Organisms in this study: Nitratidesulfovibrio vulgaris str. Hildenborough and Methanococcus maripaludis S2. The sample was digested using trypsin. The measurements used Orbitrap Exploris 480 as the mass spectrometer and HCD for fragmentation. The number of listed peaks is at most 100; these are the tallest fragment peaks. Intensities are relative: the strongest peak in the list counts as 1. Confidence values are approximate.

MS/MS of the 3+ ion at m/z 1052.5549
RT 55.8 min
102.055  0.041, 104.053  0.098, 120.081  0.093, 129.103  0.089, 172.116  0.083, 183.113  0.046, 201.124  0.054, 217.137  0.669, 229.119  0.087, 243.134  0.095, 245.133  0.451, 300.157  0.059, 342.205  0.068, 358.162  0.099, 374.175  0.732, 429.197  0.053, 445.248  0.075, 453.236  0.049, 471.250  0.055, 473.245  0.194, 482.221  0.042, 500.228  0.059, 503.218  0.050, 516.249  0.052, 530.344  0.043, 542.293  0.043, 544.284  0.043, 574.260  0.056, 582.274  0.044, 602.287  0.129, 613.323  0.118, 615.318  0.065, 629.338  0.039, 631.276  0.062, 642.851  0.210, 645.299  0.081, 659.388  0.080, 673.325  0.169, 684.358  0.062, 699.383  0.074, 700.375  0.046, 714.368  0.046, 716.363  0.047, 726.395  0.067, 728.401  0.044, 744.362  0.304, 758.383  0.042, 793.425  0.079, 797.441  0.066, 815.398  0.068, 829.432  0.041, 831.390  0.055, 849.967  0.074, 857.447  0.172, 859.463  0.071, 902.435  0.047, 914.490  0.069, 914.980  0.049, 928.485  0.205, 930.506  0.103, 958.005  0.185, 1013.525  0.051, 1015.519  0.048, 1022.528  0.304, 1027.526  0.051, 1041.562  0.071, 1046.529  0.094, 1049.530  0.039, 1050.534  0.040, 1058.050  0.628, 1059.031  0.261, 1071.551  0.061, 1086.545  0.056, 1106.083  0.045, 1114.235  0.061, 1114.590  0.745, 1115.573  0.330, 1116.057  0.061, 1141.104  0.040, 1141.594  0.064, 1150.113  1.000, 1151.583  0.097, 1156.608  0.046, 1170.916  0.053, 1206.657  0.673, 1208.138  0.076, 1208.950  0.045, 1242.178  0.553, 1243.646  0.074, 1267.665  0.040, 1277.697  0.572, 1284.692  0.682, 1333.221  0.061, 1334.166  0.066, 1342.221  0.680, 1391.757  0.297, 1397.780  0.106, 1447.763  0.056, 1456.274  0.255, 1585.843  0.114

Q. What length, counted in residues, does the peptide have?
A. The peptide is 29 residues long.

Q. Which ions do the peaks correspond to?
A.
530.34	y4
659.39	y5
859.46	y7
930.51	y8
1284.69	y11
642.85	y11 2+
1397.78	y12
1585.84	y14
793.43	y14 2+
849.97	y15 2+
914.49	y16 2+
958.01	y17 2+
1022.53	y18 2+
1058.05	y19 2+
1114.59	y20 2+
1150.11	y21 2+
1206.66	y22 2+
1242.18	y23 2+
1277.70	y24 2+
1342.22	y25 2+
1391.76	y26 2+
1456.27	y27 2+
245.13	b2
374.18	b3
473.25	b4
602.29	b5
673.33	b6
744.36	b7
857.45	b8
928.49	b9
1041.56	b10
129.10	y1-H2O
1267.67	y11-NH3
1013.53	y18-H2O 2+
1049.53	y19-NH3 2+
1106.08	y20-NH3 2+
1141.10	y21-H2O 2+
1141.59	y21-NH3 2+
1447.76	y27-NH3 2+
217.14	a2
445.25	a4
716.36	a7
201.12	int(EV-CO)
229.12	int(EV)
243.13	int(LE)
300.16	int(VEA)
342.21	int(LEV)
358.16	int(EVE)
429.20	int(EVEA)
471.25	int(LEVE)
102.06	immonium E
104.05	immonium M

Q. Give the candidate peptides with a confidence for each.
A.
1. MLEVEAALALAESELGMIPKEAAEEINRK, 99%